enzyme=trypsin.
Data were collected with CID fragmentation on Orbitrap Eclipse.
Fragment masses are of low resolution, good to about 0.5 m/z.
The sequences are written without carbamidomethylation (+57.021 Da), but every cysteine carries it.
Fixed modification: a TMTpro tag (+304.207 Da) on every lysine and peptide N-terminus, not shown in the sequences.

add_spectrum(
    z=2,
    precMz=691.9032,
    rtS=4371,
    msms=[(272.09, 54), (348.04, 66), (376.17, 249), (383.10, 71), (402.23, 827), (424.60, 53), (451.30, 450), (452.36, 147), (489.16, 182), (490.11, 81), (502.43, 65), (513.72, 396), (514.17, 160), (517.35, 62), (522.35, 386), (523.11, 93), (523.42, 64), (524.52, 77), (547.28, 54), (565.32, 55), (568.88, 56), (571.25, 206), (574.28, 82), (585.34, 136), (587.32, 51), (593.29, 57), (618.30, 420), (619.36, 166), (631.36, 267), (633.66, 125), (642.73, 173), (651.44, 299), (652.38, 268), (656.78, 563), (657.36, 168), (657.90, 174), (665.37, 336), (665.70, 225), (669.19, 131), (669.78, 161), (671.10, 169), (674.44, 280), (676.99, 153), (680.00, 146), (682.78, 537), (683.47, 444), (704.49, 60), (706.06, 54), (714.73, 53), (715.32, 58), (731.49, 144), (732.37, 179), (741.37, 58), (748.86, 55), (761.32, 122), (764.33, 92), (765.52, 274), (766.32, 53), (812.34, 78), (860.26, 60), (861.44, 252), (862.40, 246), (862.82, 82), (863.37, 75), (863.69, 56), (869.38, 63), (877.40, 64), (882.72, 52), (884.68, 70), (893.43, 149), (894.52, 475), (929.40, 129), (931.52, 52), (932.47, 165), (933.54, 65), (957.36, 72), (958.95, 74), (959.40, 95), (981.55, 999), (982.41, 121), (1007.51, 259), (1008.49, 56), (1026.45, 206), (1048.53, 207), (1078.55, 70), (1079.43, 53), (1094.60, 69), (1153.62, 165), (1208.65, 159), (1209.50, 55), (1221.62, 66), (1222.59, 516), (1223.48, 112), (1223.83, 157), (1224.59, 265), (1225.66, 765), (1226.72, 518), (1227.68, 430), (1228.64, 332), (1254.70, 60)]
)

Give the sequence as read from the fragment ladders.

Precursor at m/z 691.9032 and 2+, hence neutral mass 1381.792 Da.

y series from the C-terminal end, starting value H2O + H+ (19.018):
y 402.23: +383.21 = an unassigned stretch
y 517.35: +115.12 = D
y 618.30: +100.95 = T
y 731.49: +113.19 = L/I
y 894.52: +163.03 = Y
y 1007.51: +112.99 = L/I
From the last y ion up to MH+: 375.29 = A with the terminal +304.21

b ladder (N-terminus first), start = proton (1.007):
b1 376.17: +375.16 = A with the terminal +304.21
b3 652.38: +276.21 = a mass that would fit E + F, or E + M(+15.99), or L/I + Y
b4 765.52: +113.14 = L/I
b6 981.55: +216.03 = a mass that would fit D + T, or E + S
b7 1094.60: +113.05 = L/I
b8 1208.65: +114.05 = N
Gap from the last b ion to MH+ - H2O: 156.14 = R

The peptide that matches is AIYLTDLNR, with a calculated mass of 1381.789 Da. The masses do not tell L from I, so that choice is not read from the ladders.

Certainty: near certain
Assigned peaks:
| m/z | ion |
|---|---|
| 272.09 | y2-NH3 |
| 376.17 | b1 |
| 402.23 | y3 |
| 517.35 | y4 |
| 618.30 | y5 |
| 619.36 | y5 isotope |
| 652.38 | b3 |
| 682.78 | parent-H2O 2+ |
| 731.49 | y6 |
| 765.52 | b4 |
| 766.32 | b4 isotope |
| 877.40 | y7-NH3 |
| 894.52 | y7 |
| 981.55 | b6 |
| 982.41 | b6 isotope |
| 1007.51 | y8 |
| 1008.49 | y8 isotope |
| 1094.60 | b7 |
| 1208.65 | b8 |
| 1209.50 | b8 isotope |